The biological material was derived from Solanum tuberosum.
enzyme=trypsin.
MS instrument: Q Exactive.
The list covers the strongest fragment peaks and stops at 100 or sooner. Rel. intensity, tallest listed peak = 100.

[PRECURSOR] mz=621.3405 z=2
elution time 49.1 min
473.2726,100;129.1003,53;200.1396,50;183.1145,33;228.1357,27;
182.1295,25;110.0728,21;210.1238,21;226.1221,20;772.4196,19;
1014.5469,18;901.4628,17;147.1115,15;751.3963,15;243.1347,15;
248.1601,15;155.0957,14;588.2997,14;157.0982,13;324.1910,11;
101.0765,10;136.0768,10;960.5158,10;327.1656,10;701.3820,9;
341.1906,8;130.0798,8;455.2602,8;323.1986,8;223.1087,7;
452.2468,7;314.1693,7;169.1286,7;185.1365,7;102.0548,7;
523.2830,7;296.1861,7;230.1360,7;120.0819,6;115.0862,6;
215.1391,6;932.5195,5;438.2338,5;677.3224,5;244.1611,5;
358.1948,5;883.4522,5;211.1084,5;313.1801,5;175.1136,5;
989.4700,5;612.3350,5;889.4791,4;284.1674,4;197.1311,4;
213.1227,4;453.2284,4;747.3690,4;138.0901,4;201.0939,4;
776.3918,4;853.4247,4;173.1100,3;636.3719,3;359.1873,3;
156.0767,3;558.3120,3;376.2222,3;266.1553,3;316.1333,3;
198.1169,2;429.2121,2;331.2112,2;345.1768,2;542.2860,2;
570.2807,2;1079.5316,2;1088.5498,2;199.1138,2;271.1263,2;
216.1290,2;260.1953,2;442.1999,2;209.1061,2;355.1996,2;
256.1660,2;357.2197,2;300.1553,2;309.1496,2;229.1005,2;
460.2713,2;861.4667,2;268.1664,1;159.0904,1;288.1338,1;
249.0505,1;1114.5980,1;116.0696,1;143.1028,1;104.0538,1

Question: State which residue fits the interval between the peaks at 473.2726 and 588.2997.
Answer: Observed 115.0271, residue mass 115.0269, matched to aspartate (D).

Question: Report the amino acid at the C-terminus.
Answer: Lysine, symbol K.

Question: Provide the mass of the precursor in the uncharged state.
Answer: The value is 1240.666 Da, the product of (m/z − 1.00728) and 2.

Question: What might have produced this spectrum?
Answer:
1. QVIEAIDPQTK 99%

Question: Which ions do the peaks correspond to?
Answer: 102.0548 immonium E; 147.1115 y1; 200.1396 a2; 210.1238 b2-18; 211.1084 b2-17; 215.1391 internal IE-28; 228.1357 b2; 243.1347 internal IE; 248.1601 y2; 300.1553 internal AID; 314.1693 internal IEA; 324.1910 b3-17; 327.1656 internal PQT; 376.2222 y3; 452.2468 b4-18; 455.2602 y4-18; 473.2726 y4; 523.2830 b5-18; 588.2997 y5; 612.3350 p-18(2+); 636.3719 b6-18; 701.3820 y6; 751.3963 b7-18; 772.4196 y7; 883.4522 y8-18; 901.4628 y8; 1014.5469 y9

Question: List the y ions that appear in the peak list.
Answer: y1, y2, y3, y4, y5, y6, y7, y8 and y9.

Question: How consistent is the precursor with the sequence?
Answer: theoretical_mz=621.3404; error=+0.1 ppm.

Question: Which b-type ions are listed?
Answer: b2.